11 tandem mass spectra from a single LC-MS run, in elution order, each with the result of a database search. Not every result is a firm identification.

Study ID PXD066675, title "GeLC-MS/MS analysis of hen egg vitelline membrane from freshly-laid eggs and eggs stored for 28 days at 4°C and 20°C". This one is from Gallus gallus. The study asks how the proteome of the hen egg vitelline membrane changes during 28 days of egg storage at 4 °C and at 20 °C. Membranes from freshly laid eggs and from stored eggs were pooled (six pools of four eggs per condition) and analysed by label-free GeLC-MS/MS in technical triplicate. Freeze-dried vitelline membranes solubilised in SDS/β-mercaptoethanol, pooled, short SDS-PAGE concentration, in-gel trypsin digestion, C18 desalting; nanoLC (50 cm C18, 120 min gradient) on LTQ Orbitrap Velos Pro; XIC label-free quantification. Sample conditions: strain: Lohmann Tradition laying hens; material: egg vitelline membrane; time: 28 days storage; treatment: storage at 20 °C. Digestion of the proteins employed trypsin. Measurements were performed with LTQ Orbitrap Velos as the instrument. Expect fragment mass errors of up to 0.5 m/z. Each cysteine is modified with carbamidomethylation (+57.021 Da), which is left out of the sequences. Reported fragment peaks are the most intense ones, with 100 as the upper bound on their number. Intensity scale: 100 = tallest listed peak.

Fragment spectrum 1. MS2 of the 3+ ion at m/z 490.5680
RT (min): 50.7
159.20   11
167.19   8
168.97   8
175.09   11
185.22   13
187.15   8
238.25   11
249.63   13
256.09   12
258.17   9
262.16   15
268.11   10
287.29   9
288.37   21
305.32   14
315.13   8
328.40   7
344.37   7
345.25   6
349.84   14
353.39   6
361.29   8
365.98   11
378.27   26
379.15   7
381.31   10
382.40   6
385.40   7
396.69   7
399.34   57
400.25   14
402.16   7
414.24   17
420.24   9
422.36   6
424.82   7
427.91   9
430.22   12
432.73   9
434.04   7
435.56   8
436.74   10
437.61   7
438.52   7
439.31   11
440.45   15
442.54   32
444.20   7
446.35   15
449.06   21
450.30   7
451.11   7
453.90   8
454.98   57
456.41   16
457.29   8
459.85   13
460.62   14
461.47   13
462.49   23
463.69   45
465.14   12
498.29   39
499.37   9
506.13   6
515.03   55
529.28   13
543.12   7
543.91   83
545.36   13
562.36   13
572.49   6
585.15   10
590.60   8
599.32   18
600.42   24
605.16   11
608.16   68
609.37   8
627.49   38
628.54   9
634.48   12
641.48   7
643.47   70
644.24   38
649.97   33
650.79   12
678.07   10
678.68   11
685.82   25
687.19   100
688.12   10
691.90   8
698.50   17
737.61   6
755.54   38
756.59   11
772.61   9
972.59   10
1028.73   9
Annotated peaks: none
Candidates, best first: unassigned
Observed mass: 1468.682 Da

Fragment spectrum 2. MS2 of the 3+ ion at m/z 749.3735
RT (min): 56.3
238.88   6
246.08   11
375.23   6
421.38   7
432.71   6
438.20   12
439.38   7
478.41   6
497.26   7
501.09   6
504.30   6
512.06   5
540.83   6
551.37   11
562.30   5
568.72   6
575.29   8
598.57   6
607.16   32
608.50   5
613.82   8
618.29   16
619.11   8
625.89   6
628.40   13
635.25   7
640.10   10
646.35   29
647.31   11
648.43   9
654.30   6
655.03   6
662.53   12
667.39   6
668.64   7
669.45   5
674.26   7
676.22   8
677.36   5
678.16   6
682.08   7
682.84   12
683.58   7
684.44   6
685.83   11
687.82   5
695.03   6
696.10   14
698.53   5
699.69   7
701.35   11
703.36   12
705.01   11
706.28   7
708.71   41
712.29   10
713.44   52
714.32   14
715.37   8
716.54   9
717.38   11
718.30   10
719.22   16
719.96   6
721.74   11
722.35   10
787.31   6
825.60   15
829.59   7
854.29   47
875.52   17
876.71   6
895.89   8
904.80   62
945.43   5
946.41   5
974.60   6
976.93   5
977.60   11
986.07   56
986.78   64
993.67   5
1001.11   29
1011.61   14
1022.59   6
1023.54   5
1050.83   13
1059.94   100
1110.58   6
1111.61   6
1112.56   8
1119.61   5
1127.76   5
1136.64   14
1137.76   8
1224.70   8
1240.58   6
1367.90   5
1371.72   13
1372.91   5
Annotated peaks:
y2 +AR: 246.08
y3 +E: 375.23
y4 +E: 504.30
y5 +A: 575.29
y6 +A: 646.35
y8 +KT: 875.52
y8 2+: 438.20
y9 +F: 1022.59
y10 +N: 1136.64
y11 2+ +V: 618.29
y12 2+ +E: 682.84
y15 2+ +GVE: 825.60
y16 2+ +G: 854.29
y17 2+ +T: 904.80
y18 2+ +Y: 986.07
y19 2+ +F: 1059.94
b6: 654.30
b9 +VEE: 1011.61
b10 +V: 1110.58
b11 +N: 1224.70
b12 +F: 1371.72
b18 2+: 1001.11
y6-H2O: 628.40
y10-NH3: 1119.61
y6 iso1: 647.31
y8 iso1: 876.71
y10 iso1: 1137.76
b12 iso1: 1372.91
Candidates, best first:
1. KFYTGGVEEVNFKTAAEEAR (99%)
Modifications: none
Matched intensity: 43%
Observed mass: 2245.099 Da

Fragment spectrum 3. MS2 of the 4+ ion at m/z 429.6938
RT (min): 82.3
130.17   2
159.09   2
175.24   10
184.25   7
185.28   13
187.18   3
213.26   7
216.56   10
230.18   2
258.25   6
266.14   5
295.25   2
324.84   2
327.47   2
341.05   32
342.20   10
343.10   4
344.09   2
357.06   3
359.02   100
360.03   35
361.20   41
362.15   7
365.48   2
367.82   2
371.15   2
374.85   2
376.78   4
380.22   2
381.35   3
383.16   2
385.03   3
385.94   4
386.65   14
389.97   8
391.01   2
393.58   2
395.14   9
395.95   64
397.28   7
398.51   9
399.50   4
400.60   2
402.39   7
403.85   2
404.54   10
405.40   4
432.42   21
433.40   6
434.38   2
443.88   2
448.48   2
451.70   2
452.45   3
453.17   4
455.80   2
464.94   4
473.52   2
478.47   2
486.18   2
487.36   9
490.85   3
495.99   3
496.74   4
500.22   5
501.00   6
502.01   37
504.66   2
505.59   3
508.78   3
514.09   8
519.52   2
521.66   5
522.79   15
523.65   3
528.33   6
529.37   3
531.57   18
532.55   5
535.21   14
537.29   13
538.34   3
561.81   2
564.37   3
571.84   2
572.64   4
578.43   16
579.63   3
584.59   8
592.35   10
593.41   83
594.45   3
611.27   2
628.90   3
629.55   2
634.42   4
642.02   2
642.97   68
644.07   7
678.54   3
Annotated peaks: none
Candidates, best first: no reliable match
Observed mass: 1714.746 Da

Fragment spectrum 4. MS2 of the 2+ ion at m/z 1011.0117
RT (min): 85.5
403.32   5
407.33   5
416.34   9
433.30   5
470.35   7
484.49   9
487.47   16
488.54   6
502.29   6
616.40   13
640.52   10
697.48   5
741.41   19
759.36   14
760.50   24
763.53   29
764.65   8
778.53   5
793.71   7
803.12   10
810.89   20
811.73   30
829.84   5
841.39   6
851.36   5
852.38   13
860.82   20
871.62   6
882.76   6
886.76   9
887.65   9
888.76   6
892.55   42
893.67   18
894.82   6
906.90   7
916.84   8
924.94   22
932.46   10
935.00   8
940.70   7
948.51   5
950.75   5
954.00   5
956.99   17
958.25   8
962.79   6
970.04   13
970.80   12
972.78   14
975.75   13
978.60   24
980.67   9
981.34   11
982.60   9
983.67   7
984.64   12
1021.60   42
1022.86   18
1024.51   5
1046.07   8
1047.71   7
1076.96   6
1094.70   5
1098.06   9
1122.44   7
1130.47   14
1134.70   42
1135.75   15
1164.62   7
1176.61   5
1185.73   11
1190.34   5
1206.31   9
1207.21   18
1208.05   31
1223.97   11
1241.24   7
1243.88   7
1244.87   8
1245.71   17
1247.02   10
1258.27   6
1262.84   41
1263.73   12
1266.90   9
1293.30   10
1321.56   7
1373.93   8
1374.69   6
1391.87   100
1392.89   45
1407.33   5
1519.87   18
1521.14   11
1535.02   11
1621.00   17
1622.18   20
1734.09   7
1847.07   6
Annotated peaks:
y3 +QLR: 416.34
y4 +A: 487.47
y5 +E: 616.40
y6 +F: 763.53
y7 +E: 892.55
y8 +E: 1021.60
y9 +L: 1134.70
y10 +Q: 1262.84
y11 +E: 1391.87
y12 +K: 1519.87
y12 2+: 760.50
y13 +T: 1621.00
y14 2+ +V: 860.82
b5: 502.29
b7 +KE: 759.36
b8 +Q: 887.65
b16: 1847.07
y4-NH3: 470.35
y10-H2O: 1244.87
y10-NH3: 1245.71
b5-H2O: 484.49
b7-H2O: 741.41
b9-H2O: 982.60
y4 iso1: 488.54
y6 iso1: 764.65
b8 iso1: 888.76
y7 iso1: 893.67
y9 iso1: 1135.75
y10 iso1: 1263.73
y11 iso1: 1392.89
y13 iso1: 1622.18
Candidates, best first:
1. TAEVTKEQLEEFEAQLR (99%)
Modifications: none
Matched intensity: 50%
Observed mass: 2020.009 Da

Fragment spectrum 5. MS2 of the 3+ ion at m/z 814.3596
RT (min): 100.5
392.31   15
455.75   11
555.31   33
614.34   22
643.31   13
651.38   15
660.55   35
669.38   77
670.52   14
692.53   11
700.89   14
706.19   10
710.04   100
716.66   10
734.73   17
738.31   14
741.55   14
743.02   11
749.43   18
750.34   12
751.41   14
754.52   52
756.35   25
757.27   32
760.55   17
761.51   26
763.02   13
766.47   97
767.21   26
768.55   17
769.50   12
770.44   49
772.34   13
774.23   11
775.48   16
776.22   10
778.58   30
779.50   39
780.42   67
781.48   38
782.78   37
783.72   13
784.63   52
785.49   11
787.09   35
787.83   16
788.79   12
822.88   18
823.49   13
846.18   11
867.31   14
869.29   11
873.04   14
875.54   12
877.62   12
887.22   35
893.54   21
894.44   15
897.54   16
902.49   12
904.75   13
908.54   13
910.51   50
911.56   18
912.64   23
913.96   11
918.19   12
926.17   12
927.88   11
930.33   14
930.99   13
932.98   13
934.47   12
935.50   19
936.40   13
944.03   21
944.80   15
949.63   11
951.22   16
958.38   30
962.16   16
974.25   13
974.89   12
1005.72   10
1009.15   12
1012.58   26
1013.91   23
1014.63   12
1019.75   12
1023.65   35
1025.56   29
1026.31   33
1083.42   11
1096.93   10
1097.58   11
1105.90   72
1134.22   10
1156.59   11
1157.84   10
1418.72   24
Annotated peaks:
y3 +CGR: 392.31
y4 +Y: 555.31
y5 +N: 669.38
y7 +IQ: 910.51
y8 +L: 1023.65
y10 2+ +YV: 643.31
b7: 867.31
b9 +CE: 1156.59
b10 2+ +Y: 660.55
b11 +V: 1418.72
b11 2+: 710.04
b12 2+ +L: 766.47
b13 2+ +I: 822.88
b14 2+ +Q: 887.22
b15 2+ +N: 944.03
b16 2+ +Y: 1025.56
b17 2+ +C: 1105.90
y5-H2O or b10-H2O 2+: 651.38
b18 2+ or y18-H2O 2+: 1134.22
y5 iso1: 670.52
y7 iso1: 911.56
Candidates, best first:
1. RFDFEGDCEYVLIQNYCGR (99%)
Modifications: only the fixed ones
Matched intensity: 34%
Source protein: VWFD domain-containing protein (MUC5ACL, A0A8V0ZTK4)
Protein positions: 868-886
Observed mass: 2440.057 Da

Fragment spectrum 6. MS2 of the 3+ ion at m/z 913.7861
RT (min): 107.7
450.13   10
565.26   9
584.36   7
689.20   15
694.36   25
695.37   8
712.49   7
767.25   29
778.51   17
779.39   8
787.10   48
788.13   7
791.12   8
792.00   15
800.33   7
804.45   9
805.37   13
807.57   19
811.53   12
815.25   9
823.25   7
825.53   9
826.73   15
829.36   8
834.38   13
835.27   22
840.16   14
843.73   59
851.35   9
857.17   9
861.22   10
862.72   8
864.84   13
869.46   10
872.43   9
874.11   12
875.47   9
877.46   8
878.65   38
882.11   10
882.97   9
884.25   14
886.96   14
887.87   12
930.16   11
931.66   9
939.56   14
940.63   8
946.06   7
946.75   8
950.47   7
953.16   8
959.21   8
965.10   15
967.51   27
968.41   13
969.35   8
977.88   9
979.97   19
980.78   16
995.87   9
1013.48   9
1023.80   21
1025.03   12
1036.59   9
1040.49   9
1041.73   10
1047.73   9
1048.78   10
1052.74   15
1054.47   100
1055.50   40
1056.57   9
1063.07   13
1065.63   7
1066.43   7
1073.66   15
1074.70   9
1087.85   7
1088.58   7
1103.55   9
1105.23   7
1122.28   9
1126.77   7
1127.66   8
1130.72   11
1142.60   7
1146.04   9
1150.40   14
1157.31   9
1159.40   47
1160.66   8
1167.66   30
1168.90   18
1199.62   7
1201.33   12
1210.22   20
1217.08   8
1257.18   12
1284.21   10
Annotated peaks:
y4: 450.13
y5 +D: 565.26
y6 +E: 694.36
y7 +I: 807.57
y8 +C: 967.51
y9 +S: 1054.47
y10 +I: 1167.66
y16 2+: 965.10
y19 2+ +KNL: 1142.60
b8: 811.53
b9 +Q: 939.56
b10 +L: 1052.74
b15 2+: 843.73
b16 2+ +S: 886.96
b18 2+ +CI: 1023.80
y8-NH3: 950.47
y13 2+ or b14 2+: 787.10
y6 iso1: 695.37
b9 iso1: 940.63
y8 iso1: 968.41
y9 iso1: 1055.50
Candidates, best first:
1. GAVDIKNLQLDYNQISCIEDGAFR (99%)
Modifications: only the fixed ones
Matched intensity: 36%
Source protein: Slit homolog 2 protein (SLIT2, A0A8V0Y6V4)
Protein positions: 148-171
Observed mass: 2738.336 Da

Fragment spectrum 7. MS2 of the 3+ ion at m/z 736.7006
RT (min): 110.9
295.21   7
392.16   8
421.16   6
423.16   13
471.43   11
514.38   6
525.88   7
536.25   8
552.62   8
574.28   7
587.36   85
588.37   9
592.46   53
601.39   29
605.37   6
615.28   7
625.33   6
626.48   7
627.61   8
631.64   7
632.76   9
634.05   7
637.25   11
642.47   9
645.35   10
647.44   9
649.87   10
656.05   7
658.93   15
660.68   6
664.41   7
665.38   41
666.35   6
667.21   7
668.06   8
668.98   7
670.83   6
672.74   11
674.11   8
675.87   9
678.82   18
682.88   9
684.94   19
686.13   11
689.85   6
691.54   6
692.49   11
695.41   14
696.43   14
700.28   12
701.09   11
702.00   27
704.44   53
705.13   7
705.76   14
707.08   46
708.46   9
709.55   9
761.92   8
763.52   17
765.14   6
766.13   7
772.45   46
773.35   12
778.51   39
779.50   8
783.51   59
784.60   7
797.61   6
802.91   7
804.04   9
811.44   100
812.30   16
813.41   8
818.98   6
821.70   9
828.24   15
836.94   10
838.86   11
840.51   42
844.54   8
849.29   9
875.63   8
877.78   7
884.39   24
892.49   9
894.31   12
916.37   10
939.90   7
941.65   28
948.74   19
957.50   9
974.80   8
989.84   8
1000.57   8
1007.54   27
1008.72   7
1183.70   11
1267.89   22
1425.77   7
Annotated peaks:
y5: 587.36
y7 +PV: 783.51
y8 +G: 840.51
y9 +T: 941.65
y9 2+: 471.43
y11 2+ +PY: 601.39
y12 2+ +D: 658.93
y14 2+ +IN: 772.45
y15 2+ +E: 836.94
y17 2+ +QL: 957.50
b2 +FF: 295.21
b3 +Q: 423.16
b4 +L: 536.25
b5 +E: 665.38
b6 +I: 778.51
b7 +N: 892.49
b8 +D: 1007.54
b11 2+ +PYT: 684.94
b12 +G: 1425.77
b13 2+ +P: 761.92
b14 2+ +V: 811.44
y11-H2O: 1183.70
y11-H2O 2+: 592.46
y13-H2O 2+: 707.08
b5-H2O: 647.44
b10-H2O 2+: 625.33
b11-H2O 2+: 675.87
b12-H2O 2+: 704.44
y5 iso1: 588.37
b5 iso1: 666.35
b6 iso1: 779.50
y7 iso1: 784.60
b8 iso1: 1008.72
Candidates, best first:
1. FFQLEINDPYTGPVPLDDK (99%)
Modifications: none
Matched intensity: 56%
Source protein: Long intergenic non-protein coding RNA 954 (LINC00954, A0A8V0XAA5)
Protein positions: 51-69
Observed mass: 2207.080 Da

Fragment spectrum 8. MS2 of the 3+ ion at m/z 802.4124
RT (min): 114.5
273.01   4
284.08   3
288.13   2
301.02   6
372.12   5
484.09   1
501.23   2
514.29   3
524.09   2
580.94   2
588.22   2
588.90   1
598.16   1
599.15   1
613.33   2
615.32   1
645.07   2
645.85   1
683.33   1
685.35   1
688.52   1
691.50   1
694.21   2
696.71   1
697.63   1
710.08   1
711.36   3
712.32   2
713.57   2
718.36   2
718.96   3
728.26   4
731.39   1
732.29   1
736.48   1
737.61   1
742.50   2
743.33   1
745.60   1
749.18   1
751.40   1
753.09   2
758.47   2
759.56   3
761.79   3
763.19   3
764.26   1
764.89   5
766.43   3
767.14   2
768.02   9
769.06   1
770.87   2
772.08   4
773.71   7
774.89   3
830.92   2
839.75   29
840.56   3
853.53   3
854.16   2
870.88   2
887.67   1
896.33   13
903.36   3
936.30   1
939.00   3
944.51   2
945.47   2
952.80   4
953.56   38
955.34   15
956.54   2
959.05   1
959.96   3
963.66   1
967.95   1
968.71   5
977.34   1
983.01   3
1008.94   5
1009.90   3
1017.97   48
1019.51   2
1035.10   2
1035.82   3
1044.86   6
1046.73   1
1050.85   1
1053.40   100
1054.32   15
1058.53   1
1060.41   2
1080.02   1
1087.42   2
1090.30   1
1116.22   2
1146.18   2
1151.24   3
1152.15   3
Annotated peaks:
y2 +IR: 288.13
y4 +PE: 514.29
y8: 945.47
y11 2+ +IET: 645.07
y12 2+ +F: 718.36
y14 2+ +NQ: 839.75
y15 2+ +L: 896.33
y17 2+ +EN: 1017.97
y18 2+ +A: 1053.40
y19 2+ +W: 1146.18
b2 +NW: 301.02
b3 +A: 372.12
b6 +ENL: 728.26
b2-NH3: 284.08
a2: 273.01
Candidates, best first:
1. NWAENLNQFIETGFKVPEIR (99%)
Modifications: none
Matched intensity: 48%
Source protein: Apolipoprotein B (APOB, A0A8V0XV56)
Protein positions: 2563-2582
Observed mass: 2404.215 Da

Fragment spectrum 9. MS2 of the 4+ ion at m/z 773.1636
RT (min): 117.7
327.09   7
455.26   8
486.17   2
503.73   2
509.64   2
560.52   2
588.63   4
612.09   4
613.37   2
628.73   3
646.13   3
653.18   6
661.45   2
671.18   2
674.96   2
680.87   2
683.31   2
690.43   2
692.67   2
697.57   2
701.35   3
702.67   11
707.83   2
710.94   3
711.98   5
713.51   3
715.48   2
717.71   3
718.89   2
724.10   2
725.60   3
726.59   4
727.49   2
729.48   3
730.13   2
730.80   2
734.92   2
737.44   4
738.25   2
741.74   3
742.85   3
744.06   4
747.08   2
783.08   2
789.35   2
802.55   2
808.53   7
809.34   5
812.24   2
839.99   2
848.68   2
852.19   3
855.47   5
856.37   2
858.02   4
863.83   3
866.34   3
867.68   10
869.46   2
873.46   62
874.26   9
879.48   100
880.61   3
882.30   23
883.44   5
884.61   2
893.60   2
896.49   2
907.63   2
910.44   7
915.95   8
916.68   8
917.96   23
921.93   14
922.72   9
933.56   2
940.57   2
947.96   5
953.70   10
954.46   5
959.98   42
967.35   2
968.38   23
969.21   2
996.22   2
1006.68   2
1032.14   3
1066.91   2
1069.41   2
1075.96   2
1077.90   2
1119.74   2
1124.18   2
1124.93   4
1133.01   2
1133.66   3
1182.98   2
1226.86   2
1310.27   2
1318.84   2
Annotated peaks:
y12 2+: 702.67
y15 2+ +M(ox)VL: 882.30
y16 2+ +A: 917.96
y17 2+ +T: 968.38
y18 2+ +Q: 1032.14
y24 3+: 879.48
y25 3+ +Q: 921.93
y26 3+ +L: 959.98
b3 +NVL: 327.09
b4 +Q: 455.26
y26-H2O 3+: 953.70
Candidates, best first:
1. NVLQPSSVDSQTAM(ox)VLVNAIVFKGLWEK (99%)
Modifications: oxidation on M14
Matched intensity: 45%
Observed mass: 3088.625 Da

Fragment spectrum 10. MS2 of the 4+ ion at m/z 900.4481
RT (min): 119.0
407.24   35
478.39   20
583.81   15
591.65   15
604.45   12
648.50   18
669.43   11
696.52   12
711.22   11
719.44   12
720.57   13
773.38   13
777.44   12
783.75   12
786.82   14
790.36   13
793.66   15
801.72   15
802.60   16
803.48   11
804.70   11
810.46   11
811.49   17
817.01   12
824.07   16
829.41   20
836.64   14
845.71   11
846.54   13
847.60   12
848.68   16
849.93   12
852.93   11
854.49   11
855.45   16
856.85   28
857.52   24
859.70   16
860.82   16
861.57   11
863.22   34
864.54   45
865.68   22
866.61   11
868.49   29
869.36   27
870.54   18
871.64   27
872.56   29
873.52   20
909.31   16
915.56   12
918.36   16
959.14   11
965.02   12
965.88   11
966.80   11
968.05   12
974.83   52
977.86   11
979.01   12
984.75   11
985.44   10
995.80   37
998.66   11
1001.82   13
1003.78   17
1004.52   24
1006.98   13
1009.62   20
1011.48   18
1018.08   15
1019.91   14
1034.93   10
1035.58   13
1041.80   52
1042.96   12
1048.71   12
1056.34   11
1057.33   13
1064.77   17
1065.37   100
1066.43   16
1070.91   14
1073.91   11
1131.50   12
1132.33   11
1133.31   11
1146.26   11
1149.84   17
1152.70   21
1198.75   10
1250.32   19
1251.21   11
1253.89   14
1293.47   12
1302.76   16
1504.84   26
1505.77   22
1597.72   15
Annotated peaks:
y3 +PYK: 407.24
y4 +A: 478.39
y6 +GL: 648.50
y7 +A: 719.44
y8 +E: 848.68
y9 +F: 995.80
b10: 1149.84
b18 2+: 974.83
b19 2+ +S: 1018.08
b25 2+: 1302.76
b29 2+: 1504.84
b17 2+ or y18 2+: 918.36
Candidates, best first:
1. ATYLDCIKAIANNEADAISLDGGQVFEAGLAPYK (90%)
Modifications: only the fixed ones
Matched intensity: 16%
Observed mass: 3597.763 Da

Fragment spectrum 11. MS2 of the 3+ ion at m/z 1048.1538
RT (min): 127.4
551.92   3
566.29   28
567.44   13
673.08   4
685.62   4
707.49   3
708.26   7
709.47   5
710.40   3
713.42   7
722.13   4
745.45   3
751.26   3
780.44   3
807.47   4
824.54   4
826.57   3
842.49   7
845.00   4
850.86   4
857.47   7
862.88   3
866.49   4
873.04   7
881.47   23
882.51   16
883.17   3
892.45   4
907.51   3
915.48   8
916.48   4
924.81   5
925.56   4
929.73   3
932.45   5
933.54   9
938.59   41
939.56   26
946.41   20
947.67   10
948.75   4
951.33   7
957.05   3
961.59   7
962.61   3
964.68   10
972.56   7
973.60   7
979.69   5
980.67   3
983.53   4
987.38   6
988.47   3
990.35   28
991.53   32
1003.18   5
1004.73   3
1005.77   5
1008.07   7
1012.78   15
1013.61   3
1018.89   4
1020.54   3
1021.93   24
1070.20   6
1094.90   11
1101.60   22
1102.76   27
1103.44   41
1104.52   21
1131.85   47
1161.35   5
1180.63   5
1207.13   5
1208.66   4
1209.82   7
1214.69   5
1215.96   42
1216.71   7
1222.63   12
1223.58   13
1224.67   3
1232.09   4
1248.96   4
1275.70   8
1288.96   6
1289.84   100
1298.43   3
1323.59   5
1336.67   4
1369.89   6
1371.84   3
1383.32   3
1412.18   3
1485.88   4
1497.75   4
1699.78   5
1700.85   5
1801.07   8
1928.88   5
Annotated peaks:
y4: 566.29
y5 +F: 713.42
y7 +PA: 881.47
y8 +G: 938.59
y9 +Y: 1101.60
y10 +L: 1214.69
b11: 1222.63
b13 +FQ: 1497.75
b15 +DS: 1699.78
b17 +TQ: 1928.88
b18 2+ +L: 1021.93
b19 2+ +Y: 1103.44
b20 2+ +G: 1131.85
b22 2+ +PA: 1215.96
b18-H2O 2+: 1012.78
y4 iso1: 567.44
y7 iso1: 882.51
y8 iso1: 939.56
b15 iso1: 1700.85
Candidates, best first:
1. FGLM(ox)EDGVEDIFQDSTQLYGPAFPFFR (90%)
Modifications: oxidation on M4
Matched intensity: 39%
Observed mass: 3141.440 Da